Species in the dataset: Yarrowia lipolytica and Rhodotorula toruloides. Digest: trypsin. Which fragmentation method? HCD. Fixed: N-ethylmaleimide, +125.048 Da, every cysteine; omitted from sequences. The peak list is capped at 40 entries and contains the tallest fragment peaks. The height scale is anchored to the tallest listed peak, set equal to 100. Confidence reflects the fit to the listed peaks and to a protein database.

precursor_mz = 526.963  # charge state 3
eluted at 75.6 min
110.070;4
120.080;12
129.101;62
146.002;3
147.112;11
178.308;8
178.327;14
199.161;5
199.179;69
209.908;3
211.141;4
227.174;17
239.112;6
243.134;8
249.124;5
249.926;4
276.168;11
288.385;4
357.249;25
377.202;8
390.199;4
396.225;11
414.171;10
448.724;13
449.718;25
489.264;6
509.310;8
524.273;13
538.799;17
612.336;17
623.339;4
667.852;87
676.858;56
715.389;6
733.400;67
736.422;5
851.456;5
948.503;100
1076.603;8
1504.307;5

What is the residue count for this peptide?
It contains 13 residues.

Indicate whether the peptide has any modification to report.
None to report.

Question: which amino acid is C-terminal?
Lysine (K).

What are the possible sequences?
1. IIEFKPDIVFTEK, 99%

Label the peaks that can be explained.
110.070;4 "?"
120.080;12 "imm. F"
129.101;62 "y1-H2O"
146.002;3 "?"
147.112;11 "y1"
178.308;8 "?"
178.327;14 "?"
199.161;5 "?"
199.179;69 "a2"
209.908;3 "?"
211.141;4 "?"
227.174;17 "b2"
239.112;6 "?"
243.134;8 "IE internal"
249.124;5 "FT internal"
249.926;4 "?"
276.168;11 "FK internal"
288.385;4 "?"
357.249;25 "?"
377.202;8 "y3"
390.199;4 "IEF internal"
396.225;11 "?"
414.171;10 "?"
448.724;13 "?"
449.718;25 "?"
489.264;6 "?"
509.310;8 "?"
524.273;13 "y4"
538.799;17 "y9++"
612.336;17 "y10++"
623.339;4 "y5"
667.852;87 "y11-H2O++"
676.858;56 "y11++"
715.389;6 "?"
733.400;67 "y12++"
736.422;5 "y6"
851.456;5 "y7"
948.503;100 "y8"
1076.603;8 "y9"
1504.307;5 "?"

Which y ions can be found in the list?
y1, y3, y4, y5, y6, y7, y8, y9, y10, y11 and y12.

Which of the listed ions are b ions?
b2.